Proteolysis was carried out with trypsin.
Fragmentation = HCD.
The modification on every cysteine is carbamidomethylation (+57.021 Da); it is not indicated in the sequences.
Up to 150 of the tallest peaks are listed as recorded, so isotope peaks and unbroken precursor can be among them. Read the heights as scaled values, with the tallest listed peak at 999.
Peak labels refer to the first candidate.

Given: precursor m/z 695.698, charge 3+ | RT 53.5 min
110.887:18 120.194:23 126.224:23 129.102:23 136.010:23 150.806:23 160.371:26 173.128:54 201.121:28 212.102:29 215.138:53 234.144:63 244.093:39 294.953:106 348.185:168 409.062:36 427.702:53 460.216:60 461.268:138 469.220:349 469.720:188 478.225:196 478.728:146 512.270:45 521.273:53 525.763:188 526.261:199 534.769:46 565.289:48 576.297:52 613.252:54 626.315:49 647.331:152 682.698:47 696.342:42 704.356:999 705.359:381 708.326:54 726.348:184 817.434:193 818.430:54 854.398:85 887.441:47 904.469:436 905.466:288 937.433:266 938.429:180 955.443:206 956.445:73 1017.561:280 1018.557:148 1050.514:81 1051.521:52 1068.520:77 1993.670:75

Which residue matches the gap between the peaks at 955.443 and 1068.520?
A difference of 113.077 is observed; it matches leucine or isoleucine (L/I), residue mass 113.084.

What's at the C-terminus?
K, lysine.

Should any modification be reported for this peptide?
No, nothing to report.

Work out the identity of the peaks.
234.144 y2 +SK | 348.185 y3 +N | 461.268 y4 +I | 576.297 y5 +D | 647.331 y6 +A | 704.356 y7 +G | 817.434 y8 +L | 904.469 y9 +S | 1017.561 y10 +L | 613.252 b6 | 726.348 b7 +I | 854.398 b8 +Q | 427.702 b8 2+ | 955.443 b9 +T | 478.225 b9 2+ | 1068.520 b10 +L | 534.769 b10 2+ | 129.102 y1-H2O | 887.441 y9-NH3 | 708.326 b7-H2O | 937.433 b9-H2O | 469.220 b9-H2O 2+ | 1050.514 b10-H2O | 525.763 b10-H2O 2+ | 526.261 b10-NH3 2+ | 626.315 b12-NH3 2+ | 173.128 int(LS-CO) | 201.121 int(LS) | 215.138 int(TI) | 244.093 int(GAD) | 469.720 b9-H2O 2+ 13C | 478.728 b9 2+ 13C | 705.359 y7 13C | 905.466 y9 13C | 938.429 b9-H2O 13C | 956.445 b9 13C | 1018.557 y10 13C | 1051.521 b10-H2O 13C

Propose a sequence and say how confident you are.
EGHTSTIQTLLSLGADINSK [confident]

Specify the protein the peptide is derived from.
Ankyrin repeat domain-containing protein 16 (ANKRD16, Q6P6B7), residues 284 to 303.